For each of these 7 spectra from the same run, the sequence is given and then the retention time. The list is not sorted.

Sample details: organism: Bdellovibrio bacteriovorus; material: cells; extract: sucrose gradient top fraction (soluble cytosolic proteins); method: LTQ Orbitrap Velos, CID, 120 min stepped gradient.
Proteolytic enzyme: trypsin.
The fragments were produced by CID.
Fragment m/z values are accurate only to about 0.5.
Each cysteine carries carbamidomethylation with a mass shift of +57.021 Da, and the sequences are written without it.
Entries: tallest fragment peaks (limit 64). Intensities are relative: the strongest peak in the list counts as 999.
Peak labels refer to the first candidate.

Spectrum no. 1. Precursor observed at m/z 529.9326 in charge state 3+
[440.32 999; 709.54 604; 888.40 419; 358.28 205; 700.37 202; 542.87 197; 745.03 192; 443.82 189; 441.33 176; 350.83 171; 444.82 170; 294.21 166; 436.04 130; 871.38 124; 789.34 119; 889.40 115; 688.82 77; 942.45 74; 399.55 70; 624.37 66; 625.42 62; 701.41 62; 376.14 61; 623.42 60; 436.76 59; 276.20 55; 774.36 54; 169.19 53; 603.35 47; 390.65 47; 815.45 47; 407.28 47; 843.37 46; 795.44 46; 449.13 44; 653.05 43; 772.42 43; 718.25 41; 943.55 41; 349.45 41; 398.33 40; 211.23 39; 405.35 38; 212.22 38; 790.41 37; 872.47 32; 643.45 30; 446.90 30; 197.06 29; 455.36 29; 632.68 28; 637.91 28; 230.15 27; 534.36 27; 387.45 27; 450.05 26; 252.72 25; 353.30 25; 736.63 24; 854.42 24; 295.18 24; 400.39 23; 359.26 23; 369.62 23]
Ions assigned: 294.21 -> y2 +M[+15.9949]K; 407.28 -> y3 +L; 603.35 -> y5 +VP; 700.37 -> y6 +P; 350.83 -> y6^2; 709.54 -> y12^2; 745.03 -> y13^2 +A; 643.45 -> b6; 774.36 -> b7 +M; 888.40 -> b8 +N; 542.87 -> b10^2 +PV; 871.38 -> b8-NH3; 701.41 -> y6 iso1; 872.47 -> b8-NH3 iso1; 889.40 -> b8 iso1
Best candidate: VAGMHFMNPVPLM[+15.9949]K (99%)
Retention time: 95.5 min

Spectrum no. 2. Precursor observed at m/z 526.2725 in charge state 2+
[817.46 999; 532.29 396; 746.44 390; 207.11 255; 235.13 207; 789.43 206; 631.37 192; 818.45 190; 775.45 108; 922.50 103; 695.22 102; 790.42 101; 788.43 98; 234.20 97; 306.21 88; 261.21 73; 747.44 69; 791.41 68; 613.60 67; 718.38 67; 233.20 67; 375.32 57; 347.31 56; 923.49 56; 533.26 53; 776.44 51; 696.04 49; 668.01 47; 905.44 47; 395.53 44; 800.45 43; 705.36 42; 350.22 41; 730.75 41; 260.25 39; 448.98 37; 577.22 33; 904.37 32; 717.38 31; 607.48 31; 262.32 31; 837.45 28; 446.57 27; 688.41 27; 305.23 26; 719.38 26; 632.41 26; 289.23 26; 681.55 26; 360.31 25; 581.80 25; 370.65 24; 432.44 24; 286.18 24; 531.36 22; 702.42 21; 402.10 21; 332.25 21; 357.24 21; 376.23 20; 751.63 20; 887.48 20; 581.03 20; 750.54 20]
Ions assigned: 234.20 -> y2 +SK; 347.31 -> y3 +I; 532.29 -> y5 +GQ; 631.37 -> y6 +V; 746.44 -> y7 +D; 817.46 -> y8 +A; 235.13 -> b2 +AY; 306.21 -> b3 +A; 577.22 -> b6 +DVG; 705.36 -> b7 +Q; 818.45 -> b8 +I; 905.44 -> b9 +S; 688.41 -> b7-NH3; 887.48 -> b9-H2O; 207.11 -> a2; 533.26 -> y5 iso1; 632.41 -> y6 iso1; 747.44 -> y7 iso1
Best candidate: AYADVGQISK (99%)
Retention time: 59.8 min

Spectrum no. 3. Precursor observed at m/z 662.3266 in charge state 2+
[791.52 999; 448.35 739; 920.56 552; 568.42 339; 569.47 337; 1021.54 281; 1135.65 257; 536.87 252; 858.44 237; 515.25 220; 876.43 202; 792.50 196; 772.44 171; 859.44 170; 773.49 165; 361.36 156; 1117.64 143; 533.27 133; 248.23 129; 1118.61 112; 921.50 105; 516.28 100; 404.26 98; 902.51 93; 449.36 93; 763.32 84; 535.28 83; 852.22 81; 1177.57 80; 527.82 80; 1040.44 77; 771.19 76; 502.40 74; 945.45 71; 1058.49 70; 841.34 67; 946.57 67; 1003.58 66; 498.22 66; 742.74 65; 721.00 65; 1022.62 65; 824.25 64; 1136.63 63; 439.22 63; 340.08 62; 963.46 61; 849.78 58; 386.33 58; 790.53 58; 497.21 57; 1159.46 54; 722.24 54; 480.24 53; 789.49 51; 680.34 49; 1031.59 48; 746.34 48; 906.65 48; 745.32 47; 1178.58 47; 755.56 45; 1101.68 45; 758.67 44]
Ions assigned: 248.23 -> y2 +TK; 361.36 -> y3 +L; 448.35 -> y4 +S; 791.52 -> y7 +ETL; 920.56 -> y8 +E; 1021.54 -> y9 +T; 1135.65 -> y10 +N; 568.42 -> y10^2; 404.26 -> b4; 533.27 -> b5 +E; 763.32 -> b7 +ET; 876.43 -> b8 +L; 963.46 -> b9 +S; 1177.57 -> b11 +LT; 902.51 -> y8-H2O; 1003.58 -> y9-H2O; 1117.64 -> y10-H2O; 386.33 -> b4-H2O; 515.25 -> b5-H2O; 745.32 -> b7-H2O; 746.34 -> b7-NH3; 858.44 -> b8-H2O; 945.45 -> b9-H2O; 1058.49 -> b10-H2O; 449.36 -> y4 iso1; 792.50 -> y7 iso1; 921.50 -> y8 iso1; 1022.62 -> y9 iso1; 1136.63 -> y10 iso1; 1178.58 -> b11 iso1
Best candidate: GMNTEETLSLTK (99%)
Retention time: 80.1 min

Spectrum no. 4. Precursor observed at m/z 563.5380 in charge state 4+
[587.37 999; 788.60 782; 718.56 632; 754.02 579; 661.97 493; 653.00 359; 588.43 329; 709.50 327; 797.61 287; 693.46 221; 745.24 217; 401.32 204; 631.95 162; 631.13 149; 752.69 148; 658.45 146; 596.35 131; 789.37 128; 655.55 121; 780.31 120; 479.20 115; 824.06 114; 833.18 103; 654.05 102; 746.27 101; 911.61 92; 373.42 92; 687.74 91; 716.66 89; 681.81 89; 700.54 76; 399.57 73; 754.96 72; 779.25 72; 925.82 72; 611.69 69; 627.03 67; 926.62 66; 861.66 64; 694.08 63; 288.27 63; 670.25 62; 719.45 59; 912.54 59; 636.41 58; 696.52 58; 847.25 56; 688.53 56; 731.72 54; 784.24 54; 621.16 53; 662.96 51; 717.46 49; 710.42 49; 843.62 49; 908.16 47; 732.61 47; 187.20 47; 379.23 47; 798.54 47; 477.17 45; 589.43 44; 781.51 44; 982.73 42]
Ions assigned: 288.27 -> y2 +IR; 401.32 -> y3 +I; 587.37 -> y5 +GE; 658.45 -> y6 +A; 373.42 -> y7^2 +S; 661.97 -> b11^2; 718.56 -> b12^2 +L; 754.02 -> b13^2 +A; 797.61 -> b14^2 +S; 833.18 -> b15^2 +A; 861.66 -> b16^2 +G; 982.73 -> b18^2 +EI; 655.55 -> b18^3; 911.61 -> y9-H2O; 477.17 -> b4-H2O; 653.00 -> b11-H2O^2; 709.50 -> b12-H2O^2; 788.60 -> b14-H2O^2; 824.06 -> b15-H2O^2; 745.24 -> y7 or b13-H2O^2; 588.43 -> y5 iso1
Best candidate: EVEHLRGENEELASAGEIIR (99%)
Retention time: 86.1 min

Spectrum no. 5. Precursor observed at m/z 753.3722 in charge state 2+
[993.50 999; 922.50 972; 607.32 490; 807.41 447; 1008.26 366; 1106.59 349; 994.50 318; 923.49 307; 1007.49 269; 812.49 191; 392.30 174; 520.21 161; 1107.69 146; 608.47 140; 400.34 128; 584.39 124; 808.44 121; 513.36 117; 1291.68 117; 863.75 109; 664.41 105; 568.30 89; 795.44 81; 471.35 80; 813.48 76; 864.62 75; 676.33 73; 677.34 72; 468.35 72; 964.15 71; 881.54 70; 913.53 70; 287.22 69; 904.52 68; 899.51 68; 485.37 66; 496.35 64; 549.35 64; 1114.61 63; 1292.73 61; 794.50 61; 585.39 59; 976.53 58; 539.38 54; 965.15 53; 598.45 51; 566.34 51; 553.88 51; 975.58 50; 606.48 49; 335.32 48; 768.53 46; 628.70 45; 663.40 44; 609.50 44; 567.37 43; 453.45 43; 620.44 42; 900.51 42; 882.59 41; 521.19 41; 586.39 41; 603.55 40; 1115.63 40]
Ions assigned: 335.32 -> y2 +CR; 392.30 -> y3 +G; 520.21 -> y4 +Q; 607.32 -> y5 +S; 807.41 -> y7 +LS; 922.50 -> y8 +D; 993.50 -> y9 +A; 1106.59 -> y10 +L; 553.88 -> y10^2; 1291.68 -> y12 +GQ; 400.34 -> b4; 513.36 -> b5 +L; 584.39 -> b6 +A; 812.49 -> b8 +DL; 899.51 -> b9 +S; 1114.61 -> b11 +SQ; 676.33 -> y6-H2O; 904.52 -> y8-H2O; 975.58 -> y9-H2O; 976.53 -> y9-NH3; 496.35 -> b5-NH3; 566.34 -> b6-H2O; 794.50 -> b8-H2O; 795.44 -> b8-NH3; 881.54 -> b9-H2O; 485.37 -> a5; 521.19 -> y4 iso1; 585.39 -> b6 iso1; 608.47 -> y5 iso1; 808.44 -> y7 iso1; 813.48 -> b8 iso1; 900.51 -> b9 iso1; 923.49 -> y8 iso1; 994.50 -> y9 iso1; 1107.69 -> y10 iso1; 1115.63 -> b11 iso1; 1292.73 -> y12 iso1
Best candidate: ITGQLADLSSQGCR (99%)
Retention time: 78.6 min

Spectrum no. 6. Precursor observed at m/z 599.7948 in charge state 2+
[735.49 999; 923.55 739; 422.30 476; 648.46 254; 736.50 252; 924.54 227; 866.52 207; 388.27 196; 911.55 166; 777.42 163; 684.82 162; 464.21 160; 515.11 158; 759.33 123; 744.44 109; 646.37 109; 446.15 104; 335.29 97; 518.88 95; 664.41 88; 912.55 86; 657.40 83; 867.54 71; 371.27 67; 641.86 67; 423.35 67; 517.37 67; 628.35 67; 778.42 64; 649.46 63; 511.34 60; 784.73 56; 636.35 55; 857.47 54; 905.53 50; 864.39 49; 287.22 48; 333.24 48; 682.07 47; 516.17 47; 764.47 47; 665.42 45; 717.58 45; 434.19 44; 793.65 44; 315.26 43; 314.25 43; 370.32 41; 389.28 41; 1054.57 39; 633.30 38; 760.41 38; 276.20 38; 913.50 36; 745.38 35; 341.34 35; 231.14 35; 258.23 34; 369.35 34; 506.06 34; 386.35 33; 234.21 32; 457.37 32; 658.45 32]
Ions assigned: 234.21 -> y2 +SK; 335.29 -> y3 +T; 422.30 -> y4 +S; 648.46 -> y6 +II; 735.49 -> y7 +S; 866.52 -> y8 +M; 923.55 -> y9 +G; 1054.57 -> y10 +M; 276.20 -> b3 +SGM; 333.24 -> b4 +G; 464.21 -> b5 +M; 664.41 -> b7 +SI; 777.42 -> b8 +I; 864.39 -> b9 +S; 517.37 -> y5-H2O; 905.53 -> y9-H2O; 518.88 -> y10-H2O^2; 258.23 -> b3-H2O; 315.26 -> b4-H2O; 446.15 -> b5-H2O; 646.37 -> b7-H2O; 759.33 -> b8-H2O; 636.35 -> a7; 423.35 -> y4 iso1; 649.46 -> y6 iso1; 665.42 -> b7 iso1; 736.50 -> y7 iso1; 760.41 -> b8-H2O iso1; 778.42 -> b8 iso1; 867.54 -> y8 iso1; 924.54 -> y9 iso1
Best candidate: SGMGMSIISTSK (99%)
Retention time: 84.8 min

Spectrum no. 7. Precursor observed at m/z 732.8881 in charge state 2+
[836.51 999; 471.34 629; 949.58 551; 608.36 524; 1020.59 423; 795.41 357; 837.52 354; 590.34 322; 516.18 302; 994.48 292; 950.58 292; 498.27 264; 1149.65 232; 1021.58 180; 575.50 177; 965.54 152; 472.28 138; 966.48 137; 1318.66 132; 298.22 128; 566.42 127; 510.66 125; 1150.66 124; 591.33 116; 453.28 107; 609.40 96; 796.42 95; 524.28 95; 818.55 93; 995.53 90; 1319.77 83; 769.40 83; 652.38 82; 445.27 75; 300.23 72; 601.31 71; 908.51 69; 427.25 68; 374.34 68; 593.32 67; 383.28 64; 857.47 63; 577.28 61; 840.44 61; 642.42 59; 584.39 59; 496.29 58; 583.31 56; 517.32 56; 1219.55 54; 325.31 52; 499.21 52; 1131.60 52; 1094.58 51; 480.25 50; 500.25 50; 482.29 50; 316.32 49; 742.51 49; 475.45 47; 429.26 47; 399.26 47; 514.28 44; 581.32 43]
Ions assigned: 374.34 -> y3 +QVK; 471.34 -> y4 +P; 608.36 -> y5 +H; 836.51 -> y7 +ID; 949.58 -> y8 +I; 475.45 -> y8^2; 1020.59 -> y9 +A; 510.66 -> y9^2; 1149.65 -> y10 +E; 575.50 -> y10^2; 445.27 -> b4; 516.18 -> b5 +A; 742.51 -> b7 +II; 857.47 -> b8 +D; 994.48 -> b9 +H; 1219.55 -> b11 +PQ; 1318.66 -> b12 +V; 453.28 -> y4-H2O; 590.34 -> y5-H2O; 818.55 -> y7-H2O; 1131.60 -> y10-H2O; 566.42 -> y10-H2O^2; 298.22 -> b3-H2O; 427.25 -> b4-H2O; 498.27 -> b5-H2O; 840.44 -> b8-NH3; 472.28 -> y4 iso1; 517.32 -> b5 iso1; 609.40 -> y5 iso1; 837.52 -> y7 iso1; 950.58 -> y8 iso1; 995.53 -> b9 iso1; 1021.58 -> y9 iso1; 1150.66 -> y10 iso1; 1319.77 -> b12 iso1
Best candidate: DTVEAIIDHPQVK (99%)
Retention time: 87.3 min